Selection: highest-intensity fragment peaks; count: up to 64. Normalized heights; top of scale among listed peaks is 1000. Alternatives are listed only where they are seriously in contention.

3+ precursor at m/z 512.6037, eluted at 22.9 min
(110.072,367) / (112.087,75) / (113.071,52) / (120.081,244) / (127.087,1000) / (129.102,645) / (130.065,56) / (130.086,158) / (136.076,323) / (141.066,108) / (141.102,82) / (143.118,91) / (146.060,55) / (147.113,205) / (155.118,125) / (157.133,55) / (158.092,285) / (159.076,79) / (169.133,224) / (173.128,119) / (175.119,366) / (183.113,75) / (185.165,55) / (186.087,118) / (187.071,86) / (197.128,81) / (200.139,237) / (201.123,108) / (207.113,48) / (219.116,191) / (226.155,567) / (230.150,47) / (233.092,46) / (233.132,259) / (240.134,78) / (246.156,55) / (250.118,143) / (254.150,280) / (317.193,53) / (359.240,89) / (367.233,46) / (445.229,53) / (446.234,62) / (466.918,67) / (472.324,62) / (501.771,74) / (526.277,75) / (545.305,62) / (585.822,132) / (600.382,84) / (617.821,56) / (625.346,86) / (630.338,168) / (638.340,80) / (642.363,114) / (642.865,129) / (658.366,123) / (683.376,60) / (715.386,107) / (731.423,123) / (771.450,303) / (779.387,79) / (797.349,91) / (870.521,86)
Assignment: M(+15.99)IGEETKMQILAR
Certainty: very high, 99%
Calculated mass: 1534.7847 Da | Error: +2.9 ppm | Intensity explained: 20% | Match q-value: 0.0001 | Protein's organism: Aliivibrio salmonicida
Assignments:
(110.072,367) <?> / (112.087,75) <immonium R-NH3> / (113.071,52) <?> / (120.081,244) <?> / (127.087,1000) <?> / (129.102,645) <?> / (130.065,56) <?> / (130.086,158) <?> / (136.076,323) <?> / (141.066,108) <?> / (141.102,82) <?> / (143.118,91) <?> / (146.060,55) <?> / (147.113,205) <?> / (155.118,125) <?> / (157.133,55) <?> / (158.092,285) <y1-NH3> / (159.076,79) <?> / (169.133,224) <?> / (173.128,119) <?> / (175.119,366) <y1> / (183.113,75) <?> / (185.165,55) <?> / (186.087,118) <?> / (187.071,86) <?> / (197.128,81) <b2-CH4SO> / (200.139,237) <?> / (201.123,108) <?> / (207.113,48) <?> / (219.116,191) <?> / (226.155,567) <?> / (230.150,47) <?> / (233.092,46) <?> / (233.132,259) <a2> / (240.134,78) <?> / (246.156,55) <y2> / (250.118,143) <?> / (254.150,280) <b3-CH4SO> / (317.193,53) <?> / (359.240,89) <y3> / (367.233,46) <?> / (445.229,53) <?> / (446.234,62) <?> / (466.918,67) <?> / (472.324,62) <y4> / (501.771,74) <?> / (526.277,75) <?> / (545.305,62) <y9^2> / (585.822,132) <?> / (600.382,84) <y5> / (617.821,56) <?> / (625.346,86) <?> / (630.338,168) <?> / (638.340,80) <y11^2> / (642.363,114) <?> / (642.865,129) <?> / (658.366,123) <?> / (683.376,60) <?> / (715.386,107) <?> / (731.423,123) <y6> / (771.450,303) <?> / (779.387,79) <?> / (797.349,91) <?> / (870.521,86) <?>

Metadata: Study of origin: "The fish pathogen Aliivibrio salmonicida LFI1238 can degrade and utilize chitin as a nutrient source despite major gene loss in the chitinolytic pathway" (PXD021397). This one is from Aliivibrio salmonicida LFI1238. Sample details: strain: LFI1238; medium: minimal medium with 1% beta-chitin as sole carbon source; time: mid-exponential phase. Cleavage enzyme: trypsin. Fragment spectra were generated by HCD and measured on Q Exactive.